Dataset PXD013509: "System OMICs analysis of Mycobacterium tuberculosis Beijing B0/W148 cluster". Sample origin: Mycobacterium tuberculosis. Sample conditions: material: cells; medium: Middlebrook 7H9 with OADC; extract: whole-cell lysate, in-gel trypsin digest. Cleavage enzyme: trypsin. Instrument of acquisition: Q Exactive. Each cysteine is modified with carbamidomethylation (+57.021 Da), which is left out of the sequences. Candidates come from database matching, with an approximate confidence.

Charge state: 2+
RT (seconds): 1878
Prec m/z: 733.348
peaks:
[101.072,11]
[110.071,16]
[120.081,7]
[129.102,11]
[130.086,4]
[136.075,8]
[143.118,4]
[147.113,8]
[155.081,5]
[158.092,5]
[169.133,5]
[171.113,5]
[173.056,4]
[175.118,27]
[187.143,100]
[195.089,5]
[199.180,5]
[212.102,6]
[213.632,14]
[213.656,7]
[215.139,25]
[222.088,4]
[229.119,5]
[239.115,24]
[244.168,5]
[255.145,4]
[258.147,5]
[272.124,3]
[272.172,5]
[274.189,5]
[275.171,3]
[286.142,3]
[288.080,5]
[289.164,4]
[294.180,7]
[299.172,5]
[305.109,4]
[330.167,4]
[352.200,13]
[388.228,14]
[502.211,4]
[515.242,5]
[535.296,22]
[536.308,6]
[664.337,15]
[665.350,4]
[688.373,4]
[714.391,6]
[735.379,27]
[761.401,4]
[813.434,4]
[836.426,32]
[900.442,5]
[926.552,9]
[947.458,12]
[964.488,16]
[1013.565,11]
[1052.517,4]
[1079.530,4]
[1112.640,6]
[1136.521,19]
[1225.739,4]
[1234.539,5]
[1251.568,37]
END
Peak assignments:
m/z 175.118: y1
m/z 274.189: y2
m/z 388.228: y4
m/z 535.296: y5
m/z 664.337: y6
m/z 735.379: y7
m/z 836.426: y8
m/z 964.488: y9
m/z 1079.530: y10
m/z 1136.521: y11
m/z 1251.568: y12
m/z 215.139: b2
m/z 330.167: b3
m/z 502.211: b5
m/z 158.092: y1-NH3
m/z 947.458: y9-NH3
m/z 1234.539: y12-NH3
m/z 187.143: a2
m/z 173.056: int. DG
m/z 229.119: int. LD
m/z 288.080: int. DGD
m/z 101.072: Q immonium
m/z 120.081: F immonium
Hits:
- TLDGDQTAEFGGVR (confidence 99%)
Formula: C61H96N18O24; Calculated monoisotopic mass: 1464.6845 Da; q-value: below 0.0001; Protein match: Protein Rv2204c (Rv2204c, P9WMN5); Residues: 60-73